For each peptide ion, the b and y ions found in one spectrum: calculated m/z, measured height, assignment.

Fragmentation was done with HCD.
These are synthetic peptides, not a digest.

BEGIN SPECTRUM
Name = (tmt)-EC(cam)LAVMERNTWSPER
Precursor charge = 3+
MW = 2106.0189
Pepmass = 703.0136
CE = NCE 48
m/z,Abundance,Ion
175.119,1.000,y1
304.162,0.040,y2
359.213,0.420,b1
401.214,0.220,y3
488.246,0.190,y4
519.243,0.770,b2
609.812,0.030,b8^2+
632.328,0.540,b3
674.326,0.070,y5
703.365,0.730,b4
738.357,0.020,y12^2+
775.373,0.060,y6
802.433,0.220,b5
889.416,0.090,y7
933.474,0.050,b6
1062.516,0.020,b7
END SPECTRUM

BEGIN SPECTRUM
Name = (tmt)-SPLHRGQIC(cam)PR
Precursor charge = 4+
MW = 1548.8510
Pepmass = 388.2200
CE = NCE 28
m/z,Abundance,Ion
136.589,0.010,y2^2+
175.119,0.100,y1
216.605,0.020,y3^2+
272.172,0.320,y2
274.171,0.040,b5^3+
317.202,0.400,b1
332.703,0.010,b4^2+
335.865,0.090,b7^3+
341.847,0.140,y8^3+
373.559,0.040,b8^3+
411.893,0.060,y10^3+
426.903,0.030,b9^3+
432.202,0.160,y3
439.264,0.020,b6^2+
443.737,0.150,y7^2+
503.293,0.320,b7^2+
512.267,1.000,y8^2+
527.339,0.090,b3
545.286,0.040,y4
559.835,0.160,b8^2+
568.809,0.080,y9^2+
617.335,0.010,y10^2+
730.366,0.030,y6
END SPECTRUM

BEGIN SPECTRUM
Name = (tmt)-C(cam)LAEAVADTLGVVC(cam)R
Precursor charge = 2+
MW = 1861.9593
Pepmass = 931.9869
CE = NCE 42
m/z,Abundance,Ion
175.119,0.390,y1
335.150,0.120,y2
390.201,1.000,b1
434.218,0.090,y3
503.285,0.420,b2
533.286,0.050,y4
574.322,0.360,b3
590.308,0.110,y5
703.365,0.640,b4
774.402,0.550,b5
804.440,0.770,y7
873.470,0.260,b6
919.467,0.060,y8
944.507,0.080,b7
990.504,0.110,y9
1059.534,0.160,b8
1089.572,0.050,y10
1160.582,0.160,b9
1289.652,0.060,y12
1330.687,0.030,b11
1360.689,0.070,y13
1473.773,0.040,y14
END SPECTRUM

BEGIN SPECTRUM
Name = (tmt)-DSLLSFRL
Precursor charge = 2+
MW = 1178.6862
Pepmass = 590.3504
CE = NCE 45
m/z,Abundance,Ion
132.102,0.060,y1
288.203,0.070,y2
345.197,0.370,b1
432.229,0.530,b2
435.271,0.070,y3
522.303,0.140,y4
524.803,0.100,b7^2+
545.313,1.000,b3
635.388,0.110,y5
658.397,0.670,b4
745.429,0.390,b5
748.472,0.040,y6
835.504,0.340,y7
END SPECTRUM

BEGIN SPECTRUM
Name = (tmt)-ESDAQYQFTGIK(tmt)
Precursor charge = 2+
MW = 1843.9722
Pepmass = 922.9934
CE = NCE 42
m/z,Abundance,Ion
359.213,0.320,b1
376.276,0.500,y1
446.245,0.110,b2
489.360,0.080,y2
546.381,0.230,y3
561.272,1.000,b3
632.309,0.300,b4
647.429,0.170,y4
760.367,0.470,b5
794.497,0.100,y5
922.556,0.040,y6
923.431,0.140,b6
1051.489,0.130,b7
1085.619,0.020,y7
1198.558,0.020,b8
1284.715,0.010,y9
1299.605,0.010,b9
END SPECTRUM